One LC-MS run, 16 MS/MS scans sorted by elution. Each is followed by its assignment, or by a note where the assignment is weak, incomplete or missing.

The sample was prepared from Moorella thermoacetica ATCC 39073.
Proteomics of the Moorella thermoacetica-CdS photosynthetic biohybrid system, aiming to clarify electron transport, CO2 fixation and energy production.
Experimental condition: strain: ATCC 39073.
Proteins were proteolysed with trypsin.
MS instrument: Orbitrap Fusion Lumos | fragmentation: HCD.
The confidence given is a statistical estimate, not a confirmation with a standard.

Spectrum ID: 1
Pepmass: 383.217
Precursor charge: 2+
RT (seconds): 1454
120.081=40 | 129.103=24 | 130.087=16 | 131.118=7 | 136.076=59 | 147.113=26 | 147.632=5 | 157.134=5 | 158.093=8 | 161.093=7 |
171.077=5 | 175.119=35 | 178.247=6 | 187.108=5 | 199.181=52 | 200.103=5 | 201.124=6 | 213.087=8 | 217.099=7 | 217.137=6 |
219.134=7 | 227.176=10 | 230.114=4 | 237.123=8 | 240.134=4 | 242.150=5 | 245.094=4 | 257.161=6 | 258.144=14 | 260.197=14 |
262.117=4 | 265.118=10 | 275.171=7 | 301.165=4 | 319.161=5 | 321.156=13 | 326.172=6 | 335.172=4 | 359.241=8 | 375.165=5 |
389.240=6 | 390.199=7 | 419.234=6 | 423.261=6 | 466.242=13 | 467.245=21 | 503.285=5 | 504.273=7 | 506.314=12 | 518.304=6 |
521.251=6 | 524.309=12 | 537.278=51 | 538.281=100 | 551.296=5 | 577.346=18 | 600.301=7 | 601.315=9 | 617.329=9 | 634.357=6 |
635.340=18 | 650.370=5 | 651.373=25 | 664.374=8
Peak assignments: {"175.119": "y1", "359.241": "y3", "506.314": "y4", "577.346": "y5", "664.374": "y6", "158.093": "y1-NH3", "171.077": "b2-H2O", "161.093": "a2", "120.081": "imm F"}
ID: TSAFLAR, probability 85%; alternatively something unlisted, probability 15%
Explained intensity: 17%
Backbone bonds with an ion: 5 of 6
Stretches of unproven order: L5-A6

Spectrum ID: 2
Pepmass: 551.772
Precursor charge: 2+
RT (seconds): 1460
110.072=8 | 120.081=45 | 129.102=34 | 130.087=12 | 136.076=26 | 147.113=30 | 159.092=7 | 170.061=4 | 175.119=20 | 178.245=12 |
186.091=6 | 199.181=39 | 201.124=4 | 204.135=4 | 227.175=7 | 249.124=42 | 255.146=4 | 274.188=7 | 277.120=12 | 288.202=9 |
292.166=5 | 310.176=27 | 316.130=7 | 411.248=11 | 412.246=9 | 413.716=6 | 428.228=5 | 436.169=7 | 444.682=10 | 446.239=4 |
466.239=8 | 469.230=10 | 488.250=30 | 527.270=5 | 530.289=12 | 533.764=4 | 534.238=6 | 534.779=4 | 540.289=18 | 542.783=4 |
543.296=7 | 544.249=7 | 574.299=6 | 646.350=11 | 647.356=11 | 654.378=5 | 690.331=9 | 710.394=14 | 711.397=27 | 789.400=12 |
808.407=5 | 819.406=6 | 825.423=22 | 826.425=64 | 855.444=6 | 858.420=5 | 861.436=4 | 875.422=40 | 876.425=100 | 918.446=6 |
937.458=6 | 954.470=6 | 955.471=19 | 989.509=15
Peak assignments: {"175.119": "y1", "274.188": "y2", "411.248": "y3", "540.289": "y4", "710.394": "y6", "825.423": "y7", "954.470": "y8", "277.120": "b2", "808.407": "y7-NH3", "469.230": "y8-NH3^2+", "544.249": "b5-H2O", "249.124": "a2", "110.072": "imm H", "120.081": "imm F", "711.397": "y6 isotope", "826.425": "y7 isotope", "955.471": "y8 isotope"}
ID: FEDGIEHVR via the M+1 peak, probability 99%
Explained intensity: 36%
Backbone bonds with an ion: 7 of 8
Stretches of unproven order: G4-I5

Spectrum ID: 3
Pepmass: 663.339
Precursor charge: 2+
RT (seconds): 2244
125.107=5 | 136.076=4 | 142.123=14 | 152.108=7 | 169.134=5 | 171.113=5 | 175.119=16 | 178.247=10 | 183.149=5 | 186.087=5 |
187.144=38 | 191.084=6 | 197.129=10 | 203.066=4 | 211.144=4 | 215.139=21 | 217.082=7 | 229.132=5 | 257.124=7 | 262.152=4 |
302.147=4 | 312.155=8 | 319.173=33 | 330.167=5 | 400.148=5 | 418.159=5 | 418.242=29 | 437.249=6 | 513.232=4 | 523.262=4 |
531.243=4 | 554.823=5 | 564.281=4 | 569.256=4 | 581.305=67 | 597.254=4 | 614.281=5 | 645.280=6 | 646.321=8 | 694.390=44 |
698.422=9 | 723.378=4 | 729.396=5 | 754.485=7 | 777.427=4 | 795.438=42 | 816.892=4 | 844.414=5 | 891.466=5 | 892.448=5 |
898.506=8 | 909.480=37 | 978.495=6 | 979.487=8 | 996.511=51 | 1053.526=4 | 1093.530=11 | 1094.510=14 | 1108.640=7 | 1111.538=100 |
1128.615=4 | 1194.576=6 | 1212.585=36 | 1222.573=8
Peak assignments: {"175.119": "y1", "262.152": "y2", "319.173": "y3", "418.242": "y4", "581.305": "y5", "694.390": "y6", "795.438": "y7", "909.480": "y8", "996.511": "y9", "1111.538": "y10", "1212.585": "y11", "215.139": "b2", "330.167": "b3", "531.243": "b5", "302.147": "y3-NH3", "564.281": "y5-NH3", "777.427": "y7-H2O", "891.466": "y8-H2O", "892.448": "y8-NH3", "978.495": "y9-H2O", "979.487": "y9-NH3", "1093.530": "y10-H2O", "1094.510": "y10-NH3", "1194.576": "y11-H2O", "197.129": "b2-H2O", "312.155": "b3-H2O", "513.232": "b5-H2O", "614.281": "b6-H2O", "187.144": "a2", "203.066": "int DS", "217.082": "int TD", "418.159": "int TDSN", "136.076": "imm Y"}
ID: LTDSNTLYVGSR, probability 99%
Explained intensity: 78%
Backbone bonds with an ion: 11 of 11
Stretches of unproven order: none

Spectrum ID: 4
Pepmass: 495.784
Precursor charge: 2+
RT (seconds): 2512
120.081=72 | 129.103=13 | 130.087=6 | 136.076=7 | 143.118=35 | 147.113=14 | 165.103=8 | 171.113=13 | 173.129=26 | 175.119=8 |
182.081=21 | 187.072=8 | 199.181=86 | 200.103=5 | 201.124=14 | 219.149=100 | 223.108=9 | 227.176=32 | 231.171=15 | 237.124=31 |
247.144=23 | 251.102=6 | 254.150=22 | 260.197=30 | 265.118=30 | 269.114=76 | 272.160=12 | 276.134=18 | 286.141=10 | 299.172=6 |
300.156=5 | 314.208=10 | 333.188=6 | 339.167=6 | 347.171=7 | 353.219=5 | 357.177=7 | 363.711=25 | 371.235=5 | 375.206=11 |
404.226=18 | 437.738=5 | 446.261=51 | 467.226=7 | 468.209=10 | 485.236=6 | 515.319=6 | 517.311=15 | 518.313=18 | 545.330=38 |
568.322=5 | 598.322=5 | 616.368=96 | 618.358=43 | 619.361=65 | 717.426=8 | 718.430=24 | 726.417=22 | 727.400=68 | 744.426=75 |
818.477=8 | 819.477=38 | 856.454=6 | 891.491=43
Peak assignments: {"147.113": "y1", "260.197": "y2", "446.261": "y4", "545.330": "y5", "616.368": "y6", "744.426": "y7", "891.491": "y8", "247.144": "b2", "375.206": "b3", "129.103": "y1-H2O", "130.087": "y1-NH3", "726.417": "y7-H2O", "727.400": "y7-NH3", "363.711": "y7-H2O^2+", "437.738": "y8-NH3^2+", "219.149": "a2", "143.118": "int AV-CO", "171.113": "int AV", "187.072": "int GE", "200.103": "int QA", "276.134": "int FQ", "286.141": "int VGE", "299.172": "int QAV", "300.156": "int GEL", "347.171": "int FQA", "357.177": "int AVGE", "120.081": "imm F"}
ID: VFQAVGELK, probability 99%
Explained intensity: 53%
Backbone bonds with an ion: 7 of 8
Stretches of unproven order: G6-E7

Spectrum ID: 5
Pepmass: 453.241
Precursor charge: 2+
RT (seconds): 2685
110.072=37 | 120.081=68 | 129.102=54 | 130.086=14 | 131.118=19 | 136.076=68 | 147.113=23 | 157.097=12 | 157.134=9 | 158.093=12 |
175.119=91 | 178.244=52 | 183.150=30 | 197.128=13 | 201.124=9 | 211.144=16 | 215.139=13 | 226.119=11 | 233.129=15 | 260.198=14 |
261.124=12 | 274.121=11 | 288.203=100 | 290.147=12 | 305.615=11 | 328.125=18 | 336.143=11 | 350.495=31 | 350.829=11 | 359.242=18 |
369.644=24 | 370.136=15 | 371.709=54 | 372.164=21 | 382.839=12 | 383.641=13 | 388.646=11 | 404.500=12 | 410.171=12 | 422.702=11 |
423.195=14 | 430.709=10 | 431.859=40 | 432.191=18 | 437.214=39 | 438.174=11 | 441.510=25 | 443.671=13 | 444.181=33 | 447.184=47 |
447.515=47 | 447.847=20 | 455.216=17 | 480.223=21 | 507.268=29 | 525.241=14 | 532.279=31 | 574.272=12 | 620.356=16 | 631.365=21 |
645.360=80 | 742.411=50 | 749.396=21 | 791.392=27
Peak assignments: {"175.119": "y1", "288.203": "y2", "532.279": "y4", "645.360": "y5", "742.411": "y6", "371.709": "y6^2+", "261.124": "b2", "158.093": "y1-NH3", "233.129": "a2", "455.216": "int PLED", "136.076": "imm Y"}
ID: YPLEDIR, probability 75%; alternatively something unlisted, probability 25%

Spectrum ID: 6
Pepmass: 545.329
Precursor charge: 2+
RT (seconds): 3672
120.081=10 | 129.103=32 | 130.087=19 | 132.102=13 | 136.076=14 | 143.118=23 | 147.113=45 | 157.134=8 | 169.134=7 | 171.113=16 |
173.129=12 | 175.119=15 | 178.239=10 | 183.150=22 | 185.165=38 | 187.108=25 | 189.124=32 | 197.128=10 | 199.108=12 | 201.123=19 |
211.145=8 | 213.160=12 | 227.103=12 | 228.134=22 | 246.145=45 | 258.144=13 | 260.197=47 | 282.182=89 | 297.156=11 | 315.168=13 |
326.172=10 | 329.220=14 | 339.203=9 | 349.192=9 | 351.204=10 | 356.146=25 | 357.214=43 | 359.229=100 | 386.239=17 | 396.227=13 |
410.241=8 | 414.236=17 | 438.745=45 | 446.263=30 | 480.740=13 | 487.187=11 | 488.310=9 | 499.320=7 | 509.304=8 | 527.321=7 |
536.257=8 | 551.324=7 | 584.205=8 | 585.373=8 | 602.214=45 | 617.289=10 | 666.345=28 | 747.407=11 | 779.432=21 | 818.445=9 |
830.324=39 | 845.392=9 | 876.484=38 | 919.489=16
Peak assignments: {"147.113": "y1", "260.197": "y2", "551.324": "y4", "666.345": "y5", "779.432": "y6", "876.484": "y7", "438.745": "y7^2+", "213.160": "b2", "129.103": "y1-H2O", "130.087": "y1-NH3", "185.165": "a2", "326.172": "int PLD", "617.289": "int PLDYQ", "136.076": "imm Y"}
ID: IVPLDYQLK via the M+1 peak, probability 90%
Explained intensity: 28%
Backbone bonds with an ion: 6 of 8
Stretches of unproven order: I1-V2, Y6-Q7

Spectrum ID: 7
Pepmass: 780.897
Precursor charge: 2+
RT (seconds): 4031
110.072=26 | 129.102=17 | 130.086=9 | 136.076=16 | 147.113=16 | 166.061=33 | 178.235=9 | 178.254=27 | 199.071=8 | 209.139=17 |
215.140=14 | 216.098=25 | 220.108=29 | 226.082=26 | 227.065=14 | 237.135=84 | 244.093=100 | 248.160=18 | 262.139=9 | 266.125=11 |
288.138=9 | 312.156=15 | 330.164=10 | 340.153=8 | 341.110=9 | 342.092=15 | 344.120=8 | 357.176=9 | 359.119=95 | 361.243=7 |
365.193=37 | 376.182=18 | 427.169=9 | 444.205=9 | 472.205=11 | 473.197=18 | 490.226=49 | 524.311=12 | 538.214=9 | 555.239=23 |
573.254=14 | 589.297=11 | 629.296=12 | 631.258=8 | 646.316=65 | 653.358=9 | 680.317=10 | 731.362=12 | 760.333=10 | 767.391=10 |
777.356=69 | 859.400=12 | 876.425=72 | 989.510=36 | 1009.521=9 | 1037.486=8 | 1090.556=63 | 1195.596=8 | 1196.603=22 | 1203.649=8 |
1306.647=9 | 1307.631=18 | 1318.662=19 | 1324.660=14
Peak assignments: {"147.113": "y1", "248.160": "y2", "361.243": "y3", "524.311": "y4", "767.391": "y6", "1009.521": "y8", "1195.596": "y9", "237.135": "b2", "365.193": "b3", "680.317": "b5", "129.102": "y1-H2O", "130.086": "y1-NH3", "589.297": "y9-H2O^2+", "1306.647": "y10-NH3", "209.139": "a2", "357.176": "int IDQ", "110.072": "imm H", "136.076": "imm Y", "1196.603": "y9 isotope"}
ID: VHQWEIDQYLTK via the M+1 peak, probability 85%; alternatively VHQWEIDQ(+0.98)YLTK, probability 10%
Explained intensity: 24%
Backbone bonds with an ion: 9 of 11
Stretches of unproven order: V1-H2, D7-Q8

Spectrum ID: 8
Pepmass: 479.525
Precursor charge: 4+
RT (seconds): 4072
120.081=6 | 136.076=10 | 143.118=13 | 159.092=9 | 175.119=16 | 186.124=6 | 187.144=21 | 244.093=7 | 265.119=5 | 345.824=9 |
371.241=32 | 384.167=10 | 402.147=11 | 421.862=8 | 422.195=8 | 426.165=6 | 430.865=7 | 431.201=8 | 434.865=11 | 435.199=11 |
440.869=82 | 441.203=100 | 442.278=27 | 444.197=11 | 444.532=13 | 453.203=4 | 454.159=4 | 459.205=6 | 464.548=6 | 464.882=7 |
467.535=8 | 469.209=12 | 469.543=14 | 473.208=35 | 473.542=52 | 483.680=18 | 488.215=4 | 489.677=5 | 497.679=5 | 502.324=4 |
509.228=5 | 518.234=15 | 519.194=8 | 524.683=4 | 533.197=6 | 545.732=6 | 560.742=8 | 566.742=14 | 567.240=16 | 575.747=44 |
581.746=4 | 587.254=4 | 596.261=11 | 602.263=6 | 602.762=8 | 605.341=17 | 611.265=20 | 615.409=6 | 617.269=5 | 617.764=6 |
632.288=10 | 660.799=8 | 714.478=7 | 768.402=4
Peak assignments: {"186.124": "y2-H2O", "120.081": "imm F"}
ID: ILKEDPFIVLDRDGVGK via the M+1 peak, probability 40%; alternatively something unlisted, probability 60%

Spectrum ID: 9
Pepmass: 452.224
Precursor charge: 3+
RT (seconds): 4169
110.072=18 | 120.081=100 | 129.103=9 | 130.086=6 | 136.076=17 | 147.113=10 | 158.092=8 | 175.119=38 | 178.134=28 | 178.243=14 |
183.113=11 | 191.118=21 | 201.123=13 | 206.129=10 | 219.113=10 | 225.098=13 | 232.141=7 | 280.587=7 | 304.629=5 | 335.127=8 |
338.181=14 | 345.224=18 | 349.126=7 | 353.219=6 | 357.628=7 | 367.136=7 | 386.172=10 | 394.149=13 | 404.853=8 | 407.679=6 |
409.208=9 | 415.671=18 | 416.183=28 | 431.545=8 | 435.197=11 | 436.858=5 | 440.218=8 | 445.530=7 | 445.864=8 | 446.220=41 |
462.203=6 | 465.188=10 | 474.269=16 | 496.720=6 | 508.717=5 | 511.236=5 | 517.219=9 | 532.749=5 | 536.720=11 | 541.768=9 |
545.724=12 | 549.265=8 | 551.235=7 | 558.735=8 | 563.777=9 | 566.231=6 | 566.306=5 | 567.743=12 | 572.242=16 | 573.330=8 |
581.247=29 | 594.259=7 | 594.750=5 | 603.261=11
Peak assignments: {"175.119": "y1", "232.141": "y2", "345.224": "y3", "474.269": "y4", "573.330": "y5", "563.777": "y10^2+", "409.208": "y11^3+", "158.092": "y1-NH3", "201.123": "a2", "446.220": "precursor-H2O^3+"}
ID: EVTTAELVELGR + a calcium ion in place of two protons (+37.947 Da) (site open), probability 90%

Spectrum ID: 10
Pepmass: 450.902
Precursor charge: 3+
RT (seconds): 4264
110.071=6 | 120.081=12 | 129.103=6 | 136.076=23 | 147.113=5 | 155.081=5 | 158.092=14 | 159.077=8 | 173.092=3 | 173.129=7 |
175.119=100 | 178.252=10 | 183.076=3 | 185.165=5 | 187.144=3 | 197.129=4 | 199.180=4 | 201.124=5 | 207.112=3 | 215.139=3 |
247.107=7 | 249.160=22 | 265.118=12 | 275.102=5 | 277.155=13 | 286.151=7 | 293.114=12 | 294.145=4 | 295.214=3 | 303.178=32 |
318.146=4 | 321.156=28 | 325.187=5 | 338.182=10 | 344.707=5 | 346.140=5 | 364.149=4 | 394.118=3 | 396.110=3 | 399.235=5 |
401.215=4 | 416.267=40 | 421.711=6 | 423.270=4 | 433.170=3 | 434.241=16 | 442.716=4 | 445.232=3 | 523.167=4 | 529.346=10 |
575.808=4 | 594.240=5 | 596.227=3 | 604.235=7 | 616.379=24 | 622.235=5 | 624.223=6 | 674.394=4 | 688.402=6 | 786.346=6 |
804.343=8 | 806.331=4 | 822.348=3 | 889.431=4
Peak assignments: {"175.119": "y1", "303.178": "y3", "416.267": "y4", "529.346": "y5", "616.379": "y6", "575.808": "y11^2+", "523.167": "b5", "622.235": "b6", "822.348": "b8", "158.092": "y1-NH3", "286.151": "y3-NH3", "399.235": "y4-NH3", "183.076": "b2-H2O", "604.235": "b6-H2O", "804.343": "b8-H2O", "173.092": "a2", "445.232": "precursor-NH3^3+", "173.129": "int IS-CO", "201.124": "int IS"}
ID: EAGNEVISIIGAR and a sodium ion in place of a proton (+21.982 Da), position not fixed by the fragments, probability 90%

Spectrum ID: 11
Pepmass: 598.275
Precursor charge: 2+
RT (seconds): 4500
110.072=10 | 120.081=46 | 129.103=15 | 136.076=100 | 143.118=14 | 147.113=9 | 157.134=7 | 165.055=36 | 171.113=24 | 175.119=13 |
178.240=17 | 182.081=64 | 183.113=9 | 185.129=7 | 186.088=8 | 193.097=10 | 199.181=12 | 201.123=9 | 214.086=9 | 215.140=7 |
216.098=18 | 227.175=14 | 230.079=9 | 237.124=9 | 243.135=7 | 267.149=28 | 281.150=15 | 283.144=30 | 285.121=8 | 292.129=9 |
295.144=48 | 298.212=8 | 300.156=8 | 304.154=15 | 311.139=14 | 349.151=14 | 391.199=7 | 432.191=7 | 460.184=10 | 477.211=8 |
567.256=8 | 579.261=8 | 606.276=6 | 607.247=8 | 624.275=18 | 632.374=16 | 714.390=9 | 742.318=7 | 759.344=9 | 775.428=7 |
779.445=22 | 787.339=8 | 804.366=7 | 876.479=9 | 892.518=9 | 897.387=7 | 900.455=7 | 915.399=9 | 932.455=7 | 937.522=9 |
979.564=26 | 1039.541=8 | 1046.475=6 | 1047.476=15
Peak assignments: {"182.081": "y1", "281.150": "y2", "311.139": "b2", "567.256": "b5", "624.275": "b6", "787.339": "b7", "915.399": "b8", "391.199": "y3-H2O", "607.247": "b6-NH3", "897.387": "b8-H2O", "283.144": "a2", "759.344": "a7", "349.151": "int QGY", "477.211": "int QGYQ", "120.081": "imm F", "136.076": "imm Y"}
ID: YFAGQGYQVY, probability 99%
Explained intensity: 38%
Backbone bonds with an ion: 6 of 9
Protein's organism: Moorella thermoacetica
Stretches of unproven order: Y1-F2, A3-Q5

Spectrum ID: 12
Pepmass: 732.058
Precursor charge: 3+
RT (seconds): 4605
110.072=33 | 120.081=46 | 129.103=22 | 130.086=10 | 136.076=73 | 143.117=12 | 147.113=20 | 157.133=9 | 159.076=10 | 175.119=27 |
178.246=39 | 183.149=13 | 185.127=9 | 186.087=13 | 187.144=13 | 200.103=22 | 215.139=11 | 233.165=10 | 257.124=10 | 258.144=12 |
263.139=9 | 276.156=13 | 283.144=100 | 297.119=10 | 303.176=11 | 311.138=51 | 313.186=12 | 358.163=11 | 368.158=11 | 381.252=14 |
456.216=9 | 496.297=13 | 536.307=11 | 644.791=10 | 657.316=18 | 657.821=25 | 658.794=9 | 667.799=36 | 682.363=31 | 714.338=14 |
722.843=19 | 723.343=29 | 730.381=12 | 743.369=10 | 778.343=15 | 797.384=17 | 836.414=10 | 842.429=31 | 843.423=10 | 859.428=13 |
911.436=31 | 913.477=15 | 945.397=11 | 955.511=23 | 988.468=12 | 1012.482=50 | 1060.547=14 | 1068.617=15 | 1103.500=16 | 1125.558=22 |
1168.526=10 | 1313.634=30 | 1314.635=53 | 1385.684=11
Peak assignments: {"175.119": "y1", "496.297": "y4", "682.363": "y6", "797.384": "y7", "911.436": "y8", "456.216": "y8^2+", "1012.482": "y9", "1125.558": "y10", "842.429": "b8", "955.511": "b9", "263.139": "b5-H2O^2+", "110.072": "imm H"}
ID: LDKDAEGLLLLTNDGELAHR via the M+1 peak, probability 90%
Explained intensity: 23%
Backbone bonds with an ion: 9 of 19
Stretches of unproven order: L1-L8, G15-E16, L17-H19

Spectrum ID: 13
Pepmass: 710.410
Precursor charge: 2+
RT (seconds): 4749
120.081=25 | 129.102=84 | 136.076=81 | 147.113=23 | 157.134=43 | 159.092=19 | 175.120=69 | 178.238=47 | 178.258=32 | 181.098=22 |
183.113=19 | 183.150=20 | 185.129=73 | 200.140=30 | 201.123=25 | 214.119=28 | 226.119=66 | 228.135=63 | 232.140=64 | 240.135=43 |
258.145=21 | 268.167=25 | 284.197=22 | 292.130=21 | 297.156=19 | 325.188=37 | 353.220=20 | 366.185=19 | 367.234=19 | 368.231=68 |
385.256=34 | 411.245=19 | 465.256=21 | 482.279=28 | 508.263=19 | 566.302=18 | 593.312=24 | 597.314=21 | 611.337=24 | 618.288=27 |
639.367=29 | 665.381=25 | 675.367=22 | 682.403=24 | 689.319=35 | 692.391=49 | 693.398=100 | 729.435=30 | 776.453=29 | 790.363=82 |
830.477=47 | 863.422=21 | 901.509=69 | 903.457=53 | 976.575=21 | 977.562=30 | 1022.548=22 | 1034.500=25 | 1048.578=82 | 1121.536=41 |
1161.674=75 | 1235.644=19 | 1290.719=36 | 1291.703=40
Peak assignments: {"175.120": "y1", "729.435": "y6", "830.477": "y7", "901.509": "y8", "1048.578": "y9", "1161.674": "y10", "1290.719": "y11", "258.145": "b2", "240.135": "b2-H2O", "353.220": "b3-H2O", "120.081": "imm F"}
ID: KELFATLQELAR via the M+1 peak, probability 99%
Explained intensity: 22%
Backbone bonds with an ion: 7 of 11
Stretches of unproven order: L7-A11

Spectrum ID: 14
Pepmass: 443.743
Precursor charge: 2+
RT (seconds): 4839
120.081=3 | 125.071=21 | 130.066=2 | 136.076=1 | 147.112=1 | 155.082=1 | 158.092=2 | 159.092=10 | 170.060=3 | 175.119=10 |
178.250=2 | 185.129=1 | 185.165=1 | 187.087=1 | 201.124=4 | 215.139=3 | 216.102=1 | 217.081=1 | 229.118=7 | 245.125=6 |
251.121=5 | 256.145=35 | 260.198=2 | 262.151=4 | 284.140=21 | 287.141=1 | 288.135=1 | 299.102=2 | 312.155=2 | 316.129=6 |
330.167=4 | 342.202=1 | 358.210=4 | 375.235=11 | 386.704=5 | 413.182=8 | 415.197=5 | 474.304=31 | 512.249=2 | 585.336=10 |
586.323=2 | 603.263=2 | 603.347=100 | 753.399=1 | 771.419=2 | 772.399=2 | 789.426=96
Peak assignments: {"175.119": "y1", "262.151": "y2", "375.235": "y3", "474.304": "y4", "603.347": "y5", "789.426": "y6", "284.140": "b2", "413.182": "b3", "512.249": "b4", "158.092": "y1-NH3", "245.125": "y2-NH3", "358.210": "y3-NH3", "585.336": "y5-H2O", "586.323": "y5-NH3", "771.419": "y6-H2O", "772.399": "y6-NH3", "386.704": "y6-NH3^2+", "256.145": "a2", "201.124": "int IS", "229.118": "int EV", "288.135": "int WE-CO", "316.129": "int WE", "342.202": "int EVI", "415.197": "int WEV", "159.092": "imm W"}
ID: PWEVISR, probability 99%
Explained intensity: 86%
Backbone bonds with an ion: 6 of 6
Stretches of unproven order: none

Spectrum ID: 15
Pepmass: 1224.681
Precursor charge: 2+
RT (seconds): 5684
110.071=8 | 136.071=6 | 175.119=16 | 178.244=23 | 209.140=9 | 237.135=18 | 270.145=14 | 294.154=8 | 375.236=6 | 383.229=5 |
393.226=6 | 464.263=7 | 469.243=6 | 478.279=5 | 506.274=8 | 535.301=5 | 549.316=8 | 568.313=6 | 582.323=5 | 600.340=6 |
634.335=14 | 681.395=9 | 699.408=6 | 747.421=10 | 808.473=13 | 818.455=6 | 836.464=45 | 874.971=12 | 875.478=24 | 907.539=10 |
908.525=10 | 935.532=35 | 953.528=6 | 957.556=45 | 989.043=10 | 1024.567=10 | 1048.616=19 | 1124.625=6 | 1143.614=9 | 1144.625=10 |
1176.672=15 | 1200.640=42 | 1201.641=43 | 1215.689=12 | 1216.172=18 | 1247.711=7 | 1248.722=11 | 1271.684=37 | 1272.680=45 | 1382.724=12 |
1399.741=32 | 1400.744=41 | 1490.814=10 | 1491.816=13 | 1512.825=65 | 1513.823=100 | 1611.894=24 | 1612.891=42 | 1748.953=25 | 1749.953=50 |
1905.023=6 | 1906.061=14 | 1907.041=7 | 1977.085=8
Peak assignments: {"175.119": "y1", "375.236": "y3", "506.274": "y4", "634.335": "y5", "747.421": "y6", "957.556": "y8", "1143.614": "y10", "1200.640": "y11", "1271.684": "y12", "1399.741": "y13", "1512.825": "y14", "1611.894": "y15", "1748.953": "y16", "874.971": "y16^2+", "1905.023": "y18", "600.340": "b7", "699.408": "b8", "836.464": "b9", "935.532": "b10", "1048.616": "b11", "1176.672": "b12", "1247.711": "b13", "1490.814": "b16", "1382.724": "y13-NH3", "270.145": "b3-H2O", "383.229": "b4-H2O", "582.323": "b7-H2O", "681.395": "b8-H2O", "818.455": "b9-H2O", "808.473": "a9", "907.539": "a10", "209.140": "int VH-CO", "237.135": "int VH", "294.154": "int GVH", "393.226": "int GVHV", "478.279": "int HVLQ", "110.071": "imm H", "875.478": "y16^2+ isotope", "1144.625": "y10 isotope", "1201.641": "y11 isotope", "1248.722": "b13 isotope", "1272.680": "y12 isotope", "1400.744": "y13 isotope", "1491.816": "b16 isotope", "1513.823": "y14 isotope", "1612.891": "y15 isotope", "1749.953": "y16 isotope"}
ID: LSSIAAGVHVLQAGGEPIIQMTVR via the M+1 peak, probability 99%
Explained intensity: 86%
Backbone bonds with an ion: 15 of 23
Stretches of unproven order: L1-A6, G15-E16, P17-I18, T22-V23

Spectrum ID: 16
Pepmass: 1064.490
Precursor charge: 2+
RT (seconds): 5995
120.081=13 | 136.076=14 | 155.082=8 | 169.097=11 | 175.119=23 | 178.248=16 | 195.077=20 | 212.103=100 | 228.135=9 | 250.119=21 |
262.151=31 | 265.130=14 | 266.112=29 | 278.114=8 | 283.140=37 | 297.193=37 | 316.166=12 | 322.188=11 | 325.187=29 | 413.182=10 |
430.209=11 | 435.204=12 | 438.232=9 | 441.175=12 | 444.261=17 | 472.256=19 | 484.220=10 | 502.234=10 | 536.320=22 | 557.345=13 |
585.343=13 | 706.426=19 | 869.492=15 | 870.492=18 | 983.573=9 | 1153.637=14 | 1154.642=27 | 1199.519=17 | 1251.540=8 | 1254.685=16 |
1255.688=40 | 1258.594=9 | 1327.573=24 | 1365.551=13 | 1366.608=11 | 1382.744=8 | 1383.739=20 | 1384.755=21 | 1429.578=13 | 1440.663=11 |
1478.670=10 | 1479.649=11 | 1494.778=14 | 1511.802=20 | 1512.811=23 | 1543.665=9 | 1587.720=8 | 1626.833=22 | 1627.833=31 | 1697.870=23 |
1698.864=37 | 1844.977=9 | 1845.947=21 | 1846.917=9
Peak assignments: {"438.232": "y4", "1258.594": "y12", "278.114": "b2", "441.175": "b3", "250.119": "a2", "413.182": "a3", "136.076": "imm Y"}
ID: NYYTTNIDTALADAYYAGK, probability 45%; alternatively something unlisted, probability 55%